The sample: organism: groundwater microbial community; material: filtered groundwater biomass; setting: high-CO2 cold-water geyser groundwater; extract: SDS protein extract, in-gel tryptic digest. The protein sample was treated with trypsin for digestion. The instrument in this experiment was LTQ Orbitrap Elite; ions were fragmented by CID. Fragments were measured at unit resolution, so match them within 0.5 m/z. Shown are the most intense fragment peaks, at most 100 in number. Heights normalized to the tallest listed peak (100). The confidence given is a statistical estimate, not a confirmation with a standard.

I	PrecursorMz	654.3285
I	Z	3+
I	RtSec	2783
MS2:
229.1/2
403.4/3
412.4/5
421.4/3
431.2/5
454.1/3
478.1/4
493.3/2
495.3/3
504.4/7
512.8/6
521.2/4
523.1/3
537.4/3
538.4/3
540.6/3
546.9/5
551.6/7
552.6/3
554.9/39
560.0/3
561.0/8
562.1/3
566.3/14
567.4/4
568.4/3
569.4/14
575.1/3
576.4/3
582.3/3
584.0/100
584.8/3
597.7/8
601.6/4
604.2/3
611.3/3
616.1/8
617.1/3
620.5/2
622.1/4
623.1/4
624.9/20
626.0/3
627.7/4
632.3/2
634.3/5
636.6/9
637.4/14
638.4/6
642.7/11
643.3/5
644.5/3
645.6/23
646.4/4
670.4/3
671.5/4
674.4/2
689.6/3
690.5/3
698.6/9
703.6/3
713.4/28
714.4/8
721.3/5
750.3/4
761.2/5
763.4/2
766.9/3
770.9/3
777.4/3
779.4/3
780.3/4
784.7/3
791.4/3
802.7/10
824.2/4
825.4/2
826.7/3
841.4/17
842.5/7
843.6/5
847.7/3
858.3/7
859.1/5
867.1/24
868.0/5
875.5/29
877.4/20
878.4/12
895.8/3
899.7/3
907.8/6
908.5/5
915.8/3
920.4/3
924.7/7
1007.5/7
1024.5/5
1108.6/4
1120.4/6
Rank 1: LDEYKQETLQFYQQK
Est. probability: 0.99
Alternatives: none
Formula: C89H133N21O29 | Precursor error: +3.0 ppm | Share of listed intensity explained: 38% | Bonds covered: 8 of 14 | Order not fixed by the main ion series: L1-D2, K5-Q6, E7-T8, Y12-K15
Peaks accounted for: 229.1 b2; 521.2 b4; 561.0 b9 2+; 566.3 y4; 567.4 y4 M+1; 584.0 y9-H2O 2+; 616.1 b10-H2O 2+; 624.9 b10 2+; 698.6 b11 2+; 713.4 y5; 714.4 y5 M+1; 777.4 b6; 802.7 y12 2+; 841.4 y6; 842.5 y6 M+1; 867.1 y13 2+; 1007.5 b8